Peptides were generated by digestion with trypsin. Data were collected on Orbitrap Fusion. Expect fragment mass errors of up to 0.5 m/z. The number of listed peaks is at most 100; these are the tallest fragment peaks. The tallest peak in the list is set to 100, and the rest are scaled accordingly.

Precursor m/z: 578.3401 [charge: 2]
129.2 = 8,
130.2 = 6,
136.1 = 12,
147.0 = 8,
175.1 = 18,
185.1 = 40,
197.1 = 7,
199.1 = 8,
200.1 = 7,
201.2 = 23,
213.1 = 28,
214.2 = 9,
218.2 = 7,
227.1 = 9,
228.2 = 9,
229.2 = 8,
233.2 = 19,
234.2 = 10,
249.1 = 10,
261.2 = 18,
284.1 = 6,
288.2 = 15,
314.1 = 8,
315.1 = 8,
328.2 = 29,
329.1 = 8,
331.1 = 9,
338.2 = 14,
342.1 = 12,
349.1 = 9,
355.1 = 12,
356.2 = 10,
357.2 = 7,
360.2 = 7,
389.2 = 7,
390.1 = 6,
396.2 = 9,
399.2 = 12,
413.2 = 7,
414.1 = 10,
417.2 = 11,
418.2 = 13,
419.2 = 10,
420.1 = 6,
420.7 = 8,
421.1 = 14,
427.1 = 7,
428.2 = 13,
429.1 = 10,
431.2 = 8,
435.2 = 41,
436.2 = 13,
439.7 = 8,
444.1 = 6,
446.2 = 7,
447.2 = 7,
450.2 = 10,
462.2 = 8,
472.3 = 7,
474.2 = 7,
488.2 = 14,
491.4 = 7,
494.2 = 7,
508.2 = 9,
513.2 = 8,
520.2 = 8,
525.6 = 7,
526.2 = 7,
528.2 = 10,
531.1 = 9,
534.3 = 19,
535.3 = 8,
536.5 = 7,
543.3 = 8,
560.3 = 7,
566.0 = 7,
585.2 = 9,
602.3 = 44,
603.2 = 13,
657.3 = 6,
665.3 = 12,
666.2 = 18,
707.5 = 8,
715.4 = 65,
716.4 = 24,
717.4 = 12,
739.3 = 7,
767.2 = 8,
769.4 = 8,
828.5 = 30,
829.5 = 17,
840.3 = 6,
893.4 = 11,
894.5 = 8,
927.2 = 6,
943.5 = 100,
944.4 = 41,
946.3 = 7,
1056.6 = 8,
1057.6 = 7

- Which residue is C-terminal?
  That is arginine (R).

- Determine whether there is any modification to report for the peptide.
  The answer is no.

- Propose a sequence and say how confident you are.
  VLDILNAELR [very strong]

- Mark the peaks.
  943.5 = y8+ | 715.4 = y6+ | 602.3 = y5+ | 944.4 = y8+ iso1 | 185.1 = a2+ | 828.5 = y7+ | 328.2 = b3+ | 213.1 = b2+ | 716.4 = y6+ iso1 | 175.1 = y1+ | 829.5 = y7+ iso1 | 288.2 = y2+ | 488.2 = y4+ | 603.2 = y5+ iso1 | 399.2 = y3-H2O+ | 417.2 = y3+ | 1056.6 = y9+ | 413.2 = a4+ | 472.3 = y8++

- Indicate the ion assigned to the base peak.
  At m/z 943.5: y8+, corresponding to the last 8 residues (DILNAELR), charge 1+.

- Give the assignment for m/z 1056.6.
  The peak at m/z 1056.6 is the ion y9+, which here means the last 9 residues (LDILNAELR), charge 1+.

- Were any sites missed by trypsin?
  It has none.